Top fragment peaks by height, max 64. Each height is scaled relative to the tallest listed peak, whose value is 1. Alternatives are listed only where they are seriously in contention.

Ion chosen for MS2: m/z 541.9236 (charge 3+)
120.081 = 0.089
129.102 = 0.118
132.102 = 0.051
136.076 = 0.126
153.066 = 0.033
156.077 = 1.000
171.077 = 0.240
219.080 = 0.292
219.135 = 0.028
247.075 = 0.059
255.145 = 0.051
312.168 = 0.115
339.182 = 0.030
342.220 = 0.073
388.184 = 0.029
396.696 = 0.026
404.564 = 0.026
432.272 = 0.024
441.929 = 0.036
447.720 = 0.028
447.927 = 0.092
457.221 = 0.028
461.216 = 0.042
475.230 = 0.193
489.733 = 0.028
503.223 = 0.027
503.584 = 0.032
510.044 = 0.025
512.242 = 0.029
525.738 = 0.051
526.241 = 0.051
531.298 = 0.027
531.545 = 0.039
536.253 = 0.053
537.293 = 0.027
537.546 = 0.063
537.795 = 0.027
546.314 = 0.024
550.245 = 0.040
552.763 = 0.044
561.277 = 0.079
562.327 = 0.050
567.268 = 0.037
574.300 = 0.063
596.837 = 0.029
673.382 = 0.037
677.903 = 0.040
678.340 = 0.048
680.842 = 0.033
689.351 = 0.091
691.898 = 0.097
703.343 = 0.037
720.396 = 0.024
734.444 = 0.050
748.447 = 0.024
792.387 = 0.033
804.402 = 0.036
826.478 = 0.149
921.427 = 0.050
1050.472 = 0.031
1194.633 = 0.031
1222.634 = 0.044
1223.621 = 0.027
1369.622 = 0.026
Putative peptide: DMFRKNEEVYGVH
Confidence: high, 99%
Monoisotopic mass: 1622.7511 Da
Matched intensity: 60%
Bond coverage: 11 of 12
Measured neutral mass: 1622.749 Da
Peptide ends: one end was not made by the enzyme
Order not fixed by the main ion series: F3-R4
Peak annotations:
- 120.081: immonium F
- 136.076: immonium Y
- 156.077: y1
- 219.080: a2
- 247.075: b2
- 255.145: y2
- 312.168: y3
- 388.184: b6-NH3 2+
- 396.696: b6 2+
- 432.272: FRK internal
- 457.221: y4-H2O
- 461.216: b7 2+
- 475.230: y4
- 503.584: y12 3+
- 525.738: b8 2+
- 526.241: b8 2+ M+1
- 536.253: parent-NH3 3+
- 546.314: FRKN internal
- 550.245: b4
- 574.300: y5
- 678.340: b5
- 680.842: y11-NH3 2+
- 689.351: y11 2+
- 703.343: y6
- 792.387: b6
- 921.427: b7
- 1050.472: b8
- 1369.622: b11

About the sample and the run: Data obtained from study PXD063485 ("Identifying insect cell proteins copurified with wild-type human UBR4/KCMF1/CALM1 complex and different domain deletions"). Species sampled: Trichoplusia ni. Digest: Asp-N. Instrument = Orbitrap Exploris 480; fragmentation = HCD.